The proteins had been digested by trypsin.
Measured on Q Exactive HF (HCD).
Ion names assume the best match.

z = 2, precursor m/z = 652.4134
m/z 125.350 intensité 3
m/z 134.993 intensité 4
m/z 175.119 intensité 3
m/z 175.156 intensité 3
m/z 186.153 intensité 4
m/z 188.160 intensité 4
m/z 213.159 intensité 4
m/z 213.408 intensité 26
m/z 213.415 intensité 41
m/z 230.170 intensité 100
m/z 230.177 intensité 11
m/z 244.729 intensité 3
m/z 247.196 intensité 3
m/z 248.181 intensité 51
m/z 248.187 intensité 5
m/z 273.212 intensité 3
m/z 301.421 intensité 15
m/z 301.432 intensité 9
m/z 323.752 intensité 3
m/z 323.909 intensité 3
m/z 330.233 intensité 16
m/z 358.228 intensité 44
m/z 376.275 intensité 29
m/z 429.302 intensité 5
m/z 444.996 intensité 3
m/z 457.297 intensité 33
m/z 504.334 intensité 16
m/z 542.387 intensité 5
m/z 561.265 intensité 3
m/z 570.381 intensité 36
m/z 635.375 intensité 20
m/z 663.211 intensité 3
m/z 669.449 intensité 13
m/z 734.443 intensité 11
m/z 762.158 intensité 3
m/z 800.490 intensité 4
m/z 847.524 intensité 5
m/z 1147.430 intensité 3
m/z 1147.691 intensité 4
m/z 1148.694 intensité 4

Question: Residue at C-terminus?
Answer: Lysine, K.

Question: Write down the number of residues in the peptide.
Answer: 7 residues long.

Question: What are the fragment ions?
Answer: 213.159 = internal-VL; 230.170 = tag ion; 330.233 = a1; 358.228 = b1; 376.275 = y1; 429.302 = a2; 457.297 = b2; 504.334 = y2; 542.387 = a3; 570.381 = b3; 635.375 = y3; 669.449 = b4; 734.443 = y4; 800.490 = b5; 847.524 = y5

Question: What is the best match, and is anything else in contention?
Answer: [TMT6plex]-QVLVMQK[TMT6plex] 0.99

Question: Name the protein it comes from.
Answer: Rho family-interacting cell polarization regulator 2 (Ripor2, Q80U16), residues 789 to 795.

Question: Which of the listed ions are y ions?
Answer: y1, y2, y3, y4 and y5.

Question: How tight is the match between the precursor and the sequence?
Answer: The calculated m/z is 652.4122, so the error is +1.8 ppm.